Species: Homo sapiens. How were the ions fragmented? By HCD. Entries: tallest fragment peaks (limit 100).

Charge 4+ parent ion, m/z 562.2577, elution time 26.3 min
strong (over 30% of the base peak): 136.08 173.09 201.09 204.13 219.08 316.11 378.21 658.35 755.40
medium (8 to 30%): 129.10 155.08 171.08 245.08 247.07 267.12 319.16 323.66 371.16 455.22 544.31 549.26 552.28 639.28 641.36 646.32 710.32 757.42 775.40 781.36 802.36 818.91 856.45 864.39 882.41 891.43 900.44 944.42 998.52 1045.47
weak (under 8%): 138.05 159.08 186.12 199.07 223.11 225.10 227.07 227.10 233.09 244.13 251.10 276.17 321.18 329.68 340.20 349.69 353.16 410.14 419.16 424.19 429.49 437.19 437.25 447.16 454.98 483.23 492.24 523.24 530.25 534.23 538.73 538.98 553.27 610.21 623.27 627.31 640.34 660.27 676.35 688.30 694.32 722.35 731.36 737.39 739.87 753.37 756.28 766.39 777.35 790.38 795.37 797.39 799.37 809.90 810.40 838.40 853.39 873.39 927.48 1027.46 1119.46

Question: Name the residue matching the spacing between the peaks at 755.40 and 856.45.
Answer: gap=101.05; residue=threonine (T); residue mass=101.05

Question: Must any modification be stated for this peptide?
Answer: No, there is none to report.

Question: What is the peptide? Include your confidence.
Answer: AEDMYSAQSHQAATPPKDGKN (secure, 99%)

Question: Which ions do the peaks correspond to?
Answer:
mz,ion
658.35,y(6)
329.68,y(6)^2
755.40,y(7)
378.21,y(7)^2
856.45,y(8)
927.48,y(9)
998.52,y(10)
739.87,y(14)^2
775.40,y(15)^2
818.91,y(16)^2
900.44,y(17)^2
201.09,b(2)
316.11,b(3)
447.16,b(4)
610.21,b(5)
660.27,b(12)^2
244.13,y(2)-NH3
640.34,y(6)-H2O
737.39,y(7)-H2O
731.36,y(14)-NH3^2
766.39,y(15)-H2O^2
809.90,y(16)-H2O^2
810.40,y(16)-NH3^2
891.43,y(17)-H2O^2
173.09,a(2)
419.16,a(4)
159.08,int. SA
186.12,int. GK
219.08,int. DM-CO
223.11,int. YS-CO
225.10,int. SH
227.07,int. ED-H2O
233.09,int. YS-H2O
245.08,int. ED
247.07,int. DM
251.10,int. YS
353.16,int. QSH
410.14,int. DMY
424.19,int. AQSH
136.08,imm Y

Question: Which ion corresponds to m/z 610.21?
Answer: The ion at m/z 610.21 is b(5), corresponding to the first 5 residues (AEDMY), charge 1+.